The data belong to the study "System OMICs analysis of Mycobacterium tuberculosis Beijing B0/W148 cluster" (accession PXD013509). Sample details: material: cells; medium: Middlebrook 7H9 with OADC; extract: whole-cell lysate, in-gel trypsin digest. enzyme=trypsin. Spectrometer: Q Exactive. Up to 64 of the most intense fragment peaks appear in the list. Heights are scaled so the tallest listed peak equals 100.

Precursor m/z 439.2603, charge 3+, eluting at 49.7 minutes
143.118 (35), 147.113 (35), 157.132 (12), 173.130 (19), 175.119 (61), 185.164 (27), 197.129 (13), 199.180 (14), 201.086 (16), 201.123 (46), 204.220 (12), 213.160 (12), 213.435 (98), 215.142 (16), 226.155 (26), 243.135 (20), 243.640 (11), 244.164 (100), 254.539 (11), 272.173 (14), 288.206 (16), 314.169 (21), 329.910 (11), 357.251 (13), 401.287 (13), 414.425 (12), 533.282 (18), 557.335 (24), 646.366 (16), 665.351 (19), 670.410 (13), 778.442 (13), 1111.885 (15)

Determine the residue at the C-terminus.
Lysine, K.

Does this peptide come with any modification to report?
Yes. Reportable: oxidation on M1.

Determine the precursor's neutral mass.
1314.759 Da = 3 × (m/z − 1.00728).

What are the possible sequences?
M[+15.9949]KVSALLEALPK
Confidence: high, 99%

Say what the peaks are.
147.11	y1
244.16	y2
357.25	y3
557.34	y5
670.41	y6
533.28	b5
646.37	b6
226.16	y2-H2O

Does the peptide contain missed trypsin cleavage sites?
Uncut after K2; total 1.